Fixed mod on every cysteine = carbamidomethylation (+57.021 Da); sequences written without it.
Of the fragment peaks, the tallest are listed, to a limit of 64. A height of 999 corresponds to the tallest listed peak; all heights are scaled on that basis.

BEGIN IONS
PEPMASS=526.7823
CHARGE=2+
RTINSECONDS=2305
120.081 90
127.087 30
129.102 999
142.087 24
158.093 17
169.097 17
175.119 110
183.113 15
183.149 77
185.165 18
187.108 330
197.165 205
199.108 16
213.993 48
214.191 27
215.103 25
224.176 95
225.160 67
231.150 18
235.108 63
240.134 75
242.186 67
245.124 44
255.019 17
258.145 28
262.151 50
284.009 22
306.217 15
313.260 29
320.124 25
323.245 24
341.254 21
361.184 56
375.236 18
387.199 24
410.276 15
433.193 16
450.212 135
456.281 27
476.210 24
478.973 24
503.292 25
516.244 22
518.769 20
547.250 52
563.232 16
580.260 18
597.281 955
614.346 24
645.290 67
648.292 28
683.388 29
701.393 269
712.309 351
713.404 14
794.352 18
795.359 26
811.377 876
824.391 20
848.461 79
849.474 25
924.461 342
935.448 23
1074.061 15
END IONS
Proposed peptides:
- KIVDFGMSR [99%]
Modifications: none
Molecular formula: C46H77N13O13S
Calculated mass: 1051.5485 Da
Precursor mass error: +1.5 ppm
Explained intensity: 59%
Backbone bonds with an ion: 7 of 8
Annotation: 597.281 -> y5, 811.377 -> y7, 712.309 -> y6, 924.461 -> y8, 187.108 -> internal VD-CO, 450.212 -> y4, 175.119 -> y1, 224.176 -> b2-H2O, 120.081 -> Imm-F, 225.160 -> b2-NH3, 242.186 -> b2, 262.151 -> y2, 245.124 -> y2-NH3, 313.260 -> a3, 214.191 -> a2, 456.281 -> b4, 320.124 -> internal DFG, 215.103 -> internal VD, 323.245 -> b3-H2O, 341.254 -> b3, 794.352 -> y7-NH3, 580.260 -> y5-NH3, 158.093 -> y1-NH3

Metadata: The sample was taken from Homo sapiens. MS/MS fragmentation: HCD.